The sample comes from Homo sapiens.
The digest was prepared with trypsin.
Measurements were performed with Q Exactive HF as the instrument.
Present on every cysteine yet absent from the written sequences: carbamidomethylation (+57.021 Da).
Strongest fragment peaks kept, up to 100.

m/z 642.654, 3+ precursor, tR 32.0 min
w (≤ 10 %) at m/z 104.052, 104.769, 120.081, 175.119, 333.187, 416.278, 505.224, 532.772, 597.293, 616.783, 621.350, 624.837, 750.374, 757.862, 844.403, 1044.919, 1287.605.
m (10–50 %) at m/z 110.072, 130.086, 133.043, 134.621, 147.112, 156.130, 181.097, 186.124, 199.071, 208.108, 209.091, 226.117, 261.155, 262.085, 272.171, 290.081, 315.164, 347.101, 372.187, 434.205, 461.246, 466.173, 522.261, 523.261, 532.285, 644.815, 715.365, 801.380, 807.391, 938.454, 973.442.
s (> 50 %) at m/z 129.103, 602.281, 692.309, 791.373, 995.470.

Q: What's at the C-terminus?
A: Lysine, written K.

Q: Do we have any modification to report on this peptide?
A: Modifications to report: none.

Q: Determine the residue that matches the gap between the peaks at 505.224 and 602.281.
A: The gap amounts to 97.057; the matching residue is proline (P) at residue mass 97.053.

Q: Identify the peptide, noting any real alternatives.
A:
1. QPVSGAVEGKEELPDENK | almost certain, 99%

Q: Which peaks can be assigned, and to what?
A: y1+ (147.11); y2+ (261.16); y4+ (505.22); y5+ (602.28); y6+ (715.37); y7+ (844.40); y8+ (973.44); y11+ (1287.61); y14++ (757.86); y15++ (801.38); b2+ (226.12); y1-H2O+ (129.10); y1-NH3+ (130.09); y3-H2O+ (372.19); b2-H2O+ (208.11); b2-NH3+ (209.09); b6-H2O+ (522.26); b8-H2O+ (750.37); b9-H2O+ (807.39); b11-H2O++ (532.77); b12-H2O++ (597.29); int. EGK (315.16)
Further peaks fit a co-eluting peptide: CEGFVCAQTGR (2+), giving y1+ (175.12); b2+ (290.08); y3+ (333.19); b3+ (347.10); y4+ (461.25); y5+ (532.29); y6+ (692.31); y8+ (938.45); y9+ (995.47)